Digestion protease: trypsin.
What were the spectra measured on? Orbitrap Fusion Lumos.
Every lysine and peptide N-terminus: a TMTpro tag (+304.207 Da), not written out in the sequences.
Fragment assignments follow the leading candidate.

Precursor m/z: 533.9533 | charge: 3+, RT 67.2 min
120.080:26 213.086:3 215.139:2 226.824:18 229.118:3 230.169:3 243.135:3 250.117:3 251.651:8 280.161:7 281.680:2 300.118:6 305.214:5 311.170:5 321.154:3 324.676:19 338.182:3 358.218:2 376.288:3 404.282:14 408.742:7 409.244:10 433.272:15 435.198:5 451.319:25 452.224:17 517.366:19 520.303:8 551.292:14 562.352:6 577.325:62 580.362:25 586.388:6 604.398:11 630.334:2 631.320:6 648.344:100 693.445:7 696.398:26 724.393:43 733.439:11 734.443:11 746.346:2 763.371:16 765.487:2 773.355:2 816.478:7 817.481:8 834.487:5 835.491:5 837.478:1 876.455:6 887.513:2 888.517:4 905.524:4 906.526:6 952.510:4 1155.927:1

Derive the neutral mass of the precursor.
1598.838 Da = 3 × (m/z − 1.00728).

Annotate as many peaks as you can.
mz,ion
120.080,immonium F
213.086,DP internal
229.118,LD internal
305.214,intact tag
311.170,PVN internal
321.154,y2-NH3
324.676,y5^2
338.182,y2
433.272,b1
435.198,y3-NH3
452.224,y3
520.303,b2
551.292,y4
577.325,b3
631.320,y5-NH3
648.344,y5
696.398,a4
724.393,b4
746.346,y6-NH3
763.371,y6
837.478,b5
876.455,y7
952.510,b6

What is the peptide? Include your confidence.
QSGFLDPVNYR (confidence 0.99)

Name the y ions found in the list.
y2, y3, y4, y5, y6 and y7.

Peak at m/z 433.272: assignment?
Identity of m/z 433.272: b1 - the first residue (Q), charge 1+.